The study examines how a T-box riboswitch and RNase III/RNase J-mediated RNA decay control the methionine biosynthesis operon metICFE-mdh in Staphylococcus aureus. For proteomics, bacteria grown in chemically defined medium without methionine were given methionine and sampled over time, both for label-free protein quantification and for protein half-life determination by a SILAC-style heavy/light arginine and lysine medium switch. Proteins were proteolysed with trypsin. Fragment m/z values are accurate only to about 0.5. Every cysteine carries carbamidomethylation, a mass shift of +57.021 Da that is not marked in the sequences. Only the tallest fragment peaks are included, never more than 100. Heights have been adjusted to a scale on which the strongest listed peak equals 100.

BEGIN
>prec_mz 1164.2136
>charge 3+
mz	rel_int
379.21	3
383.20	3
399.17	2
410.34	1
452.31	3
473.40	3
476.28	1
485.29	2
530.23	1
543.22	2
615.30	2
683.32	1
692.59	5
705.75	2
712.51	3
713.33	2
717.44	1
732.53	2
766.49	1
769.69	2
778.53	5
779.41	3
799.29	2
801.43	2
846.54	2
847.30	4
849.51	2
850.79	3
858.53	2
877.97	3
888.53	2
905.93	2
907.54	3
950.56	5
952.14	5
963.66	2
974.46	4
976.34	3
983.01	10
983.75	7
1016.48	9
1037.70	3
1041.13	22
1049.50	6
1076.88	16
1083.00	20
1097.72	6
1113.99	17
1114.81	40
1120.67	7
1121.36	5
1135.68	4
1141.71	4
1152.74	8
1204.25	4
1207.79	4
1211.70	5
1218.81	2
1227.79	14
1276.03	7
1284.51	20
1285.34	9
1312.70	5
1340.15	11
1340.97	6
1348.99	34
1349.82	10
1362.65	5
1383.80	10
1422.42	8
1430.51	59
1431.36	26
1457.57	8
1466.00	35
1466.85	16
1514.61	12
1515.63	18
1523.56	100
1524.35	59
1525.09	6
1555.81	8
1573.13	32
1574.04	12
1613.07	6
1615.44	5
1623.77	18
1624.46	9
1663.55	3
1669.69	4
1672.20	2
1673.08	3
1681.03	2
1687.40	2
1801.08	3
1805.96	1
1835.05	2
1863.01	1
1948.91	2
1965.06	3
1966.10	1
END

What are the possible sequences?
MNTVDAYENLLFDCLK[Label:13C(6)15N(2)]GDATNFTHWEELK[Label:13C(6)15N(2)] (confidence 0.98)

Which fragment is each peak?
y5+	712.51
y6+ +H	849.51
y7+ +T	950.56
y8+ +F	1097.72
y9+ +N	1211.70
y11+ +AT	1383.80
y11++	692.59
y13+ +GD	1555.81
y14++ +K[Label:13C(6)15N(2)]	846.54
y16+ +CL	1965.06
y16++	983.01
y18++ +FD	1113.99
y21++ +NLL	1284.51
y22++ +E	1348.99
y23++ +Y	1430.51
y24++ +A	1466.00
y25++ +D	1523.56
y26++ +V	1573.13
y27++ +T	1623.77
y27+++	1083.00
y3-H2O+	379.21
b14-NH3+	1669.69
y27-H2O+++ or y27-NH3+++	1076.88
y25-H2O++ or y25-NH3++	1514.61
y5+ 13C	713.33
y16+ 13C	1966.10

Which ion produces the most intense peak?
What appears at m/z 1523.56 is y25++, namely the last 25 residues (DAYENLLFDCLKGDATNFTHWEELK), charge 2+.